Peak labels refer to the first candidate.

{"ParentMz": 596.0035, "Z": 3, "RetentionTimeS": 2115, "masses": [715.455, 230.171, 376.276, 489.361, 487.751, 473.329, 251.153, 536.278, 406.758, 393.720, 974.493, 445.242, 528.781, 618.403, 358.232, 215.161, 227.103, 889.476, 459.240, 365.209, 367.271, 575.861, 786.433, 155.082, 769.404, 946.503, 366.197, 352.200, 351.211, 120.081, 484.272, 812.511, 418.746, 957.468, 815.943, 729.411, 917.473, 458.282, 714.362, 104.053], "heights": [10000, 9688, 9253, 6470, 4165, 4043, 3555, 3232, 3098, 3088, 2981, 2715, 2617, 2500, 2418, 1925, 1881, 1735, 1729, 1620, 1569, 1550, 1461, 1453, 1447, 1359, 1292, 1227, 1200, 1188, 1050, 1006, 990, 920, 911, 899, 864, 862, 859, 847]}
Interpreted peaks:
* 104.053 = imm(M)
* 155.082 = int GP
* 227.103 = int PE
* 230.171 = cleaved tag
* 251.153 = b2++
* 358.232 = y4++
* 365.209 = b4++
* 376.276 = y1
* 393.720 = b5++
* 406.758 = y5++
* 459.240 = b6++
* 484.272 = b2-NH3
* 487.751 = b7++
* 489.361 = y2
* 536.278 = b8++
* 618.403 = y3
* 715.455 = y4
* 729.411 = b4
* 769.404 = b5-NH3
* 786.433 = b5
* 812.511 = y5
* 889.476 = a6
* 917.473 = b6
* 946.503 = a7
* 957.468 = b7-NH3
* 974.493 = b7
First choice: [TMT6plex]-RDVEGMGPPEIK[TMT6plex]
How sure: 0.99
Competing matches: none close
Mods: a TMT 6/10/11-plex tag on the N-terminus and a TMT 6/10/11-plex tag on K12 | Error: +1.5 ppm | Bond coverage: 9 of 11 | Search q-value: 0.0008 | Protein's organism: Mus musculus | Stretches of unproven order: R1-D2, V3-E4

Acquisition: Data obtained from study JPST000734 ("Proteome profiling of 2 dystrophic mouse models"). This one is from Mus musculus. Sample details: strain: C57BL/6 background; material: tibialis anterior muscle; health: mixed: healthy and Duchenne muscular dystrophy models; time: 16 weeks of age; multiplexed genotypes: wild type, mdx, mdx52 (3 mice each); fraction: IEF fraction 59. Digestion enzyme: trypsin. Instrument used: Q Exactive. Fragmentation used: HCD.